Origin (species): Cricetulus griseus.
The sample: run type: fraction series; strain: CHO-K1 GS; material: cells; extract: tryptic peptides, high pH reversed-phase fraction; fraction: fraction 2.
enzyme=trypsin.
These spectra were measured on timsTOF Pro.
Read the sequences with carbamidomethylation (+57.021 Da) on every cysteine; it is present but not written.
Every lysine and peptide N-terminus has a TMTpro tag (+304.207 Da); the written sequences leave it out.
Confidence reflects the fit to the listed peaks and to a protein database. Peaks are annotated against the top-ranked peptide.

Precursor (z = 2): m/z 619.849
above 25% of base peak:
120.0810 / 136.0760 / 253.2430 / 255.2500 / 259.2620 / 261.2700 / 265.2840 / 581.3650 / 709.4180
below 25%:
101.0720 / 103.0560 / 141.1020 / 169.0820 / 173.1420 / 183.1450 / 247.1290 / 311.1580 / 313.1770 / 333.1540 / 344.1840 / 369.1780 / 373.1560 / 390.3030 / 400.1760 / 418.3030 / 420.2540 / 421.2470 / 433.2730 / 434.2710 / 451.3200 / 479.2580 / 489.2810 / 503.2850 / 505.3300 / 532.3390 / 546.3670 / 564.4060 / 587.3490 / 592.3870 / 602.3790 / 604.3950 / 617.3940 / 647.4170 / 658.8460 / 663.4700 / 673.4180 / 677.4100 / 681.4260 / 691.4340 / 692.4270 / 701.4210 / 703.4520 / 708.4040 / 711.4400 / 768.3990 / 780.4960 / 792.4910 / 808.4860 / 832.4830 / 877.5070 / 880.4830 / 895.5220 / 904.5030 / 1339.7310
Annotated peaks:
247.1290  y2
344.1840  y3
418.3030  b1
581.3650  b2
709.4180  b3
808.4860  b4
895.5220  b5
877.5070  b5-H2O
390.3030  a1
681.4260  a3
780.4960  a4
101.0720  imm Q
136.0760  imm Y
Match: LYQVSPID, probability 98%
Modifications: only the fixed ones
Formula: C51[13C]7H92N10[15N]2O17
Calculated monoisotopic mass: 1237.6879 Da
Explained intensity: 24%
Bond coverage: 6 of 7
Observed mass: 1237.683 Da
Specificity: one end was not made by the enzyme